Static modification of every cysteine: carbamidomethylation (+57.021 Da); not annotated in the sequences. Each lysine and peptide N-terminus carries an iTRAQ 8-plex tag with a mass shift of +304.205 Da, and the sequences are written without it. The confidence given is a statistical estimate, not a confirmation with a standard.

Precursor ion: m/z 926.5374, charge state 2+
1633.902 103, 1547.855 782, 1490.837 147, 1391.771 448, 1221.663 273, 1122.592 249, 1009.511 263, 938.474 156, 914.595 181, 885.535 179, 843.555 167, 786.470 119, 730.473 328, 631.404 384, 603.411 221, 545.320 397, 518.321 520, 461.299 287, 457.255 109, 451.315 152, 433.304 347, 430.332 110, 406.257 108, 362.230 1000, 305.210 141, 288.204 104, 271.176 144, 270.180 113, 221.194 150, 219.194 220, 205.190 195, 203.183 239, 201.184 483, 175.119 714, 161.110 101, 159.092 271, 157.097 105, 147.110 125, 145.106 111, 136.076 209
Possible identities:
  GVGIVLAYTEAWLR: high, 99%
Modified residues: only the fixed ones; Molecular formula: C80[13C]7H138N21[15N]O22; Calculated monoisotopic mass: 1851.0561 Da; Mass error: +2.2 ppm; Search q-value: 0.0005; Protein: Malate synthase (MS, B7FYT9); Organism: Phaeodactylum tricornutum
Fragment annotation: y(1) = 175.119; y(2) = 288.204; y(4) = 545.320; y(7) = 938.474; y(8) = 1009.511; y(9) = 1122.592; y(10) = 1221.663; y(12) = 1391.771; y(13) = 1490.837; b(1) = 362.230; b(2) = 461.299; b(3) = 518.321; b(4) = 631.404; b(5) = 730.473; b(6) = 843.555; b(7) = 914.595; y(2)-NH3 = 271.176; y(3)-NH3 = 457.255; a(2) = 433.304; a(4) = 603.411; int(VG) = 157.097; int(VGI) = 270.180; imm(Y) = 136.076; imm(W) = 159.092; intact tag = 305.210

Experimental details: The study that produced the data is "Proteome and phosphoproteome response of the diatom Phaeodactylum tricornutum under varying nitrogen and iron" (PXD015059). Species sampled: Phaeodactylum tricornutum. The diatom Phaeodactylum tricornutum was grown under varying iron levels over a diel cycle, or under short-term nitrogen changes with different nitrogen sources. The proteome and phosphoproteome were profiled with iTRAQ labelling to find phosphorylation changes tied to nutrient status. The sample: material: cells. Proteolysis was carried out with trypsin. The instrument was LTQ Orbitrap Velos.